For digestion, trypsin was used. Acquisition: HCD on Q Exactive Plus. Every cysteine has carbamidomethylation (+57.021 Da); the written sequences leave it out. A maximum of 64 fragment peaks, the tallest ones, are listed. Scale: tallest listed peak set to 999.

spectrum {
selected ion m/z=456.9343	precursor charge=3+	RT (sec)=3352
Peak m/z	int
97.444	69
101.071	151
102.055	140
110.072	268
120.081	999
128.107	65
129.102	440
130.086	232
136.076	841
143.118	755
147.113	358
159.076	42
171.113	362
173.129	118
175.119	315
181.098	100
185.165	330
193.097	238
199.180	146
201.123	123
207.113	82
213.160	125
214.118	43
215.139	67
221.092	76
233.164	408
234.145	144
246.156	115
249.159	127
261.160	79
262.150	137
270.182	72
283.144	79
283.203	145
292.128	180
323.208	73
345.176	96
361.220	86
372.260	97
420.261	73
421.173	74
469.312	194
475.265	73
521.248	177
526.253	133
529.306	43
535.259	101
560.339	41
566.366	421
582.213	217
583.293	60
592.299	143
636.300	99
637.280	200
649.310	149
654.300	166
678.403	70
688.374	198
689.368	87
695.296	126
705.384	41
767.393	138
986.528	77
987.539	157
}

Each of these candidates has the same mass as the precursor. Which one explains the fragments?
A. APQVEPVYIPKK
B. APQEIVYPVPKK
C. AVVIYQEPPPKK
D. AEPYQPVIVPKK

Chosen: C (AVVIYQEPPPKK).

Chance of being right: 0.99
Interpreted peaks:
imm. Q	101.071
imm. E	102.055
y1-H2O	129.102
y1-NH3	130.086
imm. Y	136.076
a2	143.118
y1	147.113
b2	171.113
b3	270.182
int(PPK)	323.208
y3	372.260
int(PPPK)	420.261
int(YQE)	421.173
y4	469.312
y5	566.366
y8	986.528